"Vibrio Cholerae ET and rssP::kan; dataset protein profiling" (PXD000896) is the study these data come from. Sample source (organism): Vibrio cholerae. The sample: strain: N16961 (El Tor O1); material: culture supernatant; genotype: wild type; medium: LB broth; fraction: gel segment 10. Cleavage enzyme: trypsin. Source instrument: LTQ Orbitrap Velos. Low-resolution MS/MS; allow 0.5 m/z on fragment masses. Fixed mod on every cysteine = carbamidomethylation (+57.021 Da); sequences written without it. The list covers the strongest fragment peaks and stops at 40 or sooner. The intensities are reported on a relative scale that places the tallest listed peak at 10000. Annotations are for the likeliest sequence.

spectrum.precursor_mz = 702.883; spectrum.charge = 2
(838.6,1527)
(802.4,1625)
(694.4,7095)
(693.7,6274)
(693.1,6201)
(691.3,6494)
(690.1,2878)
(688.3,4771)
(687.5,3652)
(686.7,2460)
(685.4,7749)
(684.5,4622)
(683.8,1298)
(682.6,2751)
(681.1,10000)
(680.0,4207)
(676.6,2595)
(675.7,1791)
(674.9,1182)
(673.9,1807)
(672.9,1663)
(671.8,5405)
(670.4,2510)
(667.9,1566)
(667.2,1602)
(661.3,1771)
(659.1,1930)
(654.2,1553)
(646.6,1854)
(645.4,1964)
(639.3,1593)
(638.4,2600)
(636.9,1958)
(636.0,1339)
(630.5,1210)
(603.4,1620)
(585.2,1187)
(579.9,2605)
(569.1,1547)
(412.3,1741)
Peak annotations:
- 579.9: y11^2
- 585.2: b5-18
- 603.4: y6 or b5
- 802.4: b7 or y8
- 693.7: prec-18^2
Possible sequences:
* VFNNQAQLASGKK: probable
Modified residues: none; Chemical formula: C61H101N19O19; Monoisotopic mass: 1403.7521 Da; Explained intensity: 11%; Bond coverage: 1 of 12; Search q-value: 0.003; Protein: Flagellar hook-associated protein FlgL (flgL, A0A656AGA6); Protein positions: 25-37; Protein's organism: Vibrio cholerae